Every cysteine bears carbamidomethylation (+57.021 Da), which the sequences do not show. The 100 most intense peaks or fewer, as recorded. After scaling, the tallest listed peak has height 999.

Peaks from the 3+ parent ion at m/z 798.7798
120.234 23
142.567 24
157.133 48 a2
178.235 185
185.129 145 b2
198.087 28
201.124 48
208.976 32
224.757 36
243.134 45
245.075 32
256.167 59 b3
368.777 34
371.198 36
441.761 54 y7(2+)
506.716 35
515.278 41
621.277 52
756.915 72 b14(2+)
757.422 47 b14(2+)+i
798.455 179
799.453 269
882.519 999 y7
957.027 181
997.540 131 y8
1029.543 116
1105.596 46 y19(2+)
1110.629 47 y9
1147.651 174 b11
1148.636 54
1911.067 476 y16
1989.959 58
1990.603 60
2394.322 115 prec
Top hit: LAALDPLREPAHLDPQQQLLR
Chance of being right: 0.90
Modified residues: none; Chemical formula: C106H176N32O31; Mass error: -0.1 ppm; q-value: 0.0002; Source protein: Protein cereblon (LOC113502945, A0A7E5WIH5); Order not fixed by the main ion series: L1-A2, L4-D5, P6-A11, P15-R21

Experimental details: Species listed for the study: Spodoptera frugiperda and Trichoplusia ni. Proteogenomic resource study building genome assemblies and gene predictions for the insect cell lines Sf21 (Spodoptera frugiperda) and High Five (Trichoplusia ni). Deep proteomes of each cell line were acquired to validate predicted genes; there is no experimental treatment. The sample: strain: High Five; material: cells; extract: tryptic peptides, high pH reversed-phase prefractionated; method: MaxQuant Andromeda peak list, HCD FTMS. Proteolysis: trypsin. Processing: isotope clusters collapsed and converted to charge 1; other peaks left as measured.